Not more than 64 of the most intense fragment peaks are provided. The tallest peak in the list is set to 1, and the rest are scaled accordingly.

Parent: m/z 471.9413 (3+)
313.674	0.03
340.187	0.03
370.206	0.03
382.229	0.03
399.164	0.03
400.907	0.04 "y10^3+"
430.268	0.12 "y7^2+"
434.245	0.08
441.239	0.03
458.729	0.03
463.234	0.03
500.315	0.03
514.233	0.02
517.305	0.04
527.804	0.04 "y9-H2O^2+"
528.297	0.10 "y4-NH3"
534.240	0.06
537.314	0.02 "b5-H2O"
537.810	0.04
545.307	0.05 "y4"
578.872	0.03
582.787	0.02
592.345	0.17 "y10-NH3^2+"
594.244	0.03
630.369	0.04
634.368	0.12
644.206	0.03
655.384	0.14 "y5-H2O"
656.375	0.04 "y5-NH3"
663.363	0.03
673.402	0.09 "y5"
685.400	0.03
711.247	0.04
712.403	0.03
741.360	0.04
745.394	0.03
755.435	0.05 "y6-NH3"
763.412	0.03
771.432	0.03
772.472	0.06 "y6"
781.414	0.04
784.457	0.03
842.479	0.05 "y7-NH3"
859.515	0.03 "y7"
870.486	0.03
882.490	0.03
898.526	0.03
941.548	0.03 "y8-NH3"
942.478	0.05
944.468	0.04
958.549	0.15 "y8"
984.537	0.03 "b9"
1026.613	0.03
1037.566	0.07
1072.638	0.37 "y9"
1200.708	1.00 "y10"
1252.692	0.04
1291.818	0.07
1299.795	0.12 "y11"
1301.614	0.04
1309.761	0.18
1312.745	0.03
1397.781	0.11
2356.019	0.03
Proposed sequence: NVKNVSVKDVRR
P(correct): 0.99
Modified residues: none
Monoisotopic mass: 1412.8212 Da
Explained intensity: 59%
Backbone bonds with an ion: 9 of 11
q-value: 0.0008
Protein: Elongation factor 1-alpha 1 (EEF1A1, P68104)
Location: 311-322
Order not fixed by the main ion series: V10-R12

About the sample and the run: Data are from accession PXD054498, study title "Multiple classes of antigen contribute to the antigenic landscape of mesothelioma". Taxonomy: Homo sapiens. The study maps the HLA class I immunopeptidome of mesothelioma to find candidate vaccine antigens such as cancer-testis antigens, endogenous retrovirus peptides and modified peptides. This deposit holds four pleural effusion cell samples, one per patient with epithelioid mesothelioma, each analysed once; there is no control group. Conditions of this sample: material: pleural effusion cells; clinical group: epithelioid malignant pleural mesothelioma; extract: HLA class I peptides (W6/32 immunoprecipitation). The analysis was done without digesting the sample with a protease. The mass spectrometer used for acquisition was Bruker Daltonics timsTOF series.